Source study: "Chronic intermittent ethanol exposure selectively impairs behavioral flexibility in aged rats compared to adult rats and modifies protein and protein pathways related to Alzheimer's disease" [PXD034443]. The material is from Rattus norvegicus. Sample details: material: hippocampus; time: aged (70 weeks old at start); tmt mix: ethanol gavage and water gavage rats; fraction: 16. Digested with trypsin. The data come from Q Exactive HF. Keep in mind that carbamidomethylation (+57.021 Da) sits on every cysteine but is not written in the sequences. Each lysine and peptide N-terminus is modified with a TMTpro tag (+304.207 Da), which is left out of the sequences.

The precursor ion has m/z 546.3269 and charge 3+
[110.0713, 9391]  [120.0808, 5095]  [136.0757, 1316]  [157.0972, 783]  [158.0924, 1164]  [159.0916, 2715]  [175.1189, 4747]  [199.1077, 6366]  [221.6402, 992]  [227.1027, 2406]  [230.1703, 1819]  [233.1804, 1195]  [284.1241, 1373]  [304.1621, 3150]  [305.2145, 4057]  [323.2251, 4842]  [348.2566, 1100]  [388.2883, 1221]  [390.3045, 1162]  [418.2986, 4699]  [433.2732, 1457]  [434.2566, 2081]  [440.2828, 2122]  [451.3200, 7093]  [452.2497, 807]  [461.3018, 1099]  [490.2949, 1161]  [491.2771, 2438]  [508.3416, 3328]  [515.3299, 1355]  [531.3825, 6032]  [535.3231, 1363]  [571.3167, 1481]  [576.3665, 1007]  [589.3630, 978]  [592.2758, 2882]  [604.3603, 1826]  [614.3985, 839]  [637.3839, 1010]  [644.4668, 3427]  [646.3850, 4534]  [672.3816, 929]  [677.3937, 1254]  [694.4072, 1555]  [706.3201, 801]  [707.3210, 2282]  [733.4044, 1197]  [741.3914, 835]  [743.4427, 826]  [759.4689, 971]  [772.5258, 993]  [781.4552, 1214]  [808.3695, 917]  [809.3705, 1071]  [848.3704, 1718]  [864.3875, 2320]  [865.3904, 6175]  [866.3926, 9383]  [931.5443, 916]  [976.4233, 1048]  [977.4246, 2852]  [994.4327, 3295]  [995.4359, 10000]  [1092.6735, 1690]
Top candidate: GGAVGIPSWGK (secure)
Molecular formula: C63[13C]14H123N15[15N]4O19 | Calculated monoisotopic mass: 1635.9594 Da | Precursor mass error: -0.3 ppm | Explained intensity: 17% | Bond coverage: 7 of 10 | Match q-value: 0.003 | Source protein: Terpene cyclase/mutase family member (Lss, A6JKC8) | Neutral mass: 1635.959 Da
Fragment ions: imm(W) = 159.0916, tag ion = 305.2145, y1 = 451.3200, b3 = 490.2949, y2 = 508.3416, b4 = 589.3630, b5 = 646.3850, y3-NH3 = 677.3937, b6 = 759.4689, y4 = 781.4552